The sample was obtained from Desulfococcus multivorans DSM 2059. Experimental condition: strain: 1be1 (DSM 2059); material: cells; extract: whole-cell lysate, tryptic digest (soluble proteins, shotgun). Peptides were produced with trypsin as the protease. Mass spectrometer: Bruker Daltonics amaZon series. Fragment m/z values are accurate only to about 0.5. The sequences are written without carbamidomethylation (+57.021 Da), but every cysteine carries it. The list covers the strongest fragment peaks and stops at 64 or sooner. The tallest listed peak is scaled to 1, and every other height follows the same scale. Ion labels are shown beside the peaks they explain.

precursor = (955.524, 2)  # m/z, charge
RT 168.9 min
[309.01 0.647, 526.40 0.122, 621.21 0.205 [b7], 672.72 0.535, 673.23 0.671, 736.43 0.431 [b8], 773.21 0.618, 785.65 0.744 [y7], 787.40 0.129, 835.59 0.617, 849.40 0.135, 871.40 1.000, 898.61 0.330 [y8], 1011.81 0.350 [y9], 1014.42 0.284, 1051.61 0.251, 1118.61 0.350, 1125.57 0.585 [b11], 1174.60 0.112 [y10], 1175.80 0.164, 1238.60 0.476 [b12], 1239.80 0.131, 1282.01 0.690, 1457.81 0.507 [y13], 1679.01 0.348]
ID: AVAPNPADYIILPEVISK
Chance of being right: 90%
Calculated mass: 1909.0561 Da; Matched intensity: 36%; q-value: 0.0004; Protein match: ABC-type transporter, periplasmic subunit family 3 (dsmv_3529, S7ULR5); Position in protein: 208-225; Order taken from the database: A1-N5, P6-A7, P13-K18